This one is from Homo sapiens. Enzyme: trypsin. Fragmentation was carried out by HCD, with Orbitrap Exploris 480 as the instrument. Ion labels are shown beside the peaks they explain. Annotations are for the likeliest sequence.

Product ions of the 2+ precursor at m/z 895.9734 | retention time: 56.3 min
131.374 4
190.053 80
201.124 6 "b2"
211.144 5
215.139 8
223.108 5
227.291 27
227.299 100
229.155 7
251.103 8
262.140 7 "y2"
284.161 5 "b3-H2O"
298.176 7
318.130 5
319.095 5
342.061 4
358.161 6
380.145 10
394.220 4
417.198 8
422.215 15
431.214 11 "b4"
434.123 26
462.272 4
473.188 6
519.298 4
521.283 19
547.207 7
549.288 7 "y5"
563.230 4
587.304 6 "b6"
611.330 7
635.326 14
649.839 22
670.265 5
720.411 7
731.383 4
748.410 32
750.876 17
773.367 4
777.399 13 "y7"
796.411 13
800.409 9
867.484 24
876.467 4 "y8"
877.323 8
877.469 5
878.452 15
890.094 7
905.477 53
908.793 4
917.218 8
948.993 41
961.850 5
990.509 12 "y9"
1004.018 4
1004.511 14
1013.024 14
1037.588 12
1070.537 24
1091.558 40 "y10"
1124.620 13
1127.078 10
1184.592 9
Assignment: ISTEVGITNVDLSTVDK
Confidence in the match: highly likely
Modifications: none | Calculated mass: 1789.9309 Da | Precursor error: +0.7 ppm | From protein: Dolichyl-diphosphooligosaccharide--protein glycosyltransferase subunit 2 (RPN2, P04844) | Residues: 369-385 | Measured neutral mass: 1789.932 Da